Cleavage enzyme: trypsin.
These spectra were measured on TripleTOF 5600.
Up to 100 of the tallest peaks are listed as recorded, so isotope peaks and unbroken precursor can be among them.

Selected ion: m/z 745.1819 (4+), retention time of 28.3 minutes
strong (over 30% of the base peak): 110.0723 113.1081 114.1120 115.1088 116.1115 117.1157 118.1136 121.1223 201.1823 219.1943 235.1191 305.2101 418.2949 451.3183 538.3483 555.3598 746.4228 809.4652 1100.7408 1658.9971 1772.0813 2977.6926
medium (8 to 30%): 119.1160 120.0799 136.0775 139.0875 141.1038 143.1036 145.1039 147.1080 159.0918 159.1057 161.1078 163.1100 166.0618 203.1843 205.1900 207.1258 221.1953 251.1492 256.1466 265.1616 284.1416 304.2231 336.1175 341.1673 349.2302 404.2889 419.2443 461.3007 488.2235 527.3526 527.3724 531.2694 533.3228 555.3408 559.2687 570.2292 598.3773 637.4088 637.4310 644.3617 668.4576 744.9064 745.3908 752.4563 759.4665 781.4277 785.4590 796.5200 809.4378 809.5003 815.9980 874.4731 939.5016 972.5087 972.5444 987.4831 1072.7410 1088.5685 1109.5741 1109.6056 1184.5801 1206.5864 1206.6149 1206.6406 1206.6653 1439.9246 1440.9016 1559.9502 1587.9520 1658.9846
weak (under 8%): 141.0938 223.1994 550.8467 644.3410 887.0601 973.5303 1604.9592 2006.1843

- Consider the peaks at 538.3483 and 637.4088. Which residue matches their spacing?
  They sit 99.0605 apart, and that matches valine (V) (residue mass 99.0684).

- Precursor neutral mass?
  From (m/z − 1.00728) × 4 we get 2976.698 Da.

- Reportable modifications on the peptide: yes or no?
  Yes, the peptide bears an iTRAQ 8-plex tag on the N-terminus, an iTRAQ 8-plex tag on K4 and an iTRAQ 8-plex tag on K18.

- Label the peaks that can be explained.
  y1+ (451.3183), y2+ (538.3483), y3+ (637.4088), y4+ (752.4563), y5+ (809.4652), y6+ (972.5444), y7+ (1109.5741), y8+ (1206.6406), y14++ (939.5016), b1+ (418.2949), b2+ (555.3598), b4+ (1100.7408), b7+ (1440.9016), b8+ (1587.9520), b9+ (1658.9971), b10+ (1772.0813), b12+ (2006.1843), a2+ (527.3526), a4+ (1072.7410), internal YGD (336.1175), internal PWGFA (559.2687), internal PHYGD (570.2292), imm. H (110.0723), imm. Y (136.0775), imm. W (159.0918), cleaved tag (305.2101), tag reporter (113.1081), tag reporter (114.1120), tag reporter (115.1088), tag reporter (116.1115), tag reporter (117.1157), tag reporter (118.1136), tag reporter (119.1160), tag reporter (121.1223)

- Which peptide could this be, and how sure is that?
  [+304.2054]-LHLK[+304.2054]PWGFALPHYGDVSK[+304.2054]
How sure: firm

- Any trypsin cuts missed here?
  Missed cleavages: none.

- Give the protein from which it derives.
  Cupin type-1 domain-containing protein (Ahy_A03g010686, A0A445DN63), residues 98 to 115 (not unique: other genes encoding it, 1).

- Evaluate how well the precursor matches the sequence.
  Computed m/z 745.1849, giving -4.1 ppm error.

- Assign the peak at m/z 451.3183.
  The ion at m/z 451.3183 is y1+, corresponding to the last residue (K), charge 1+.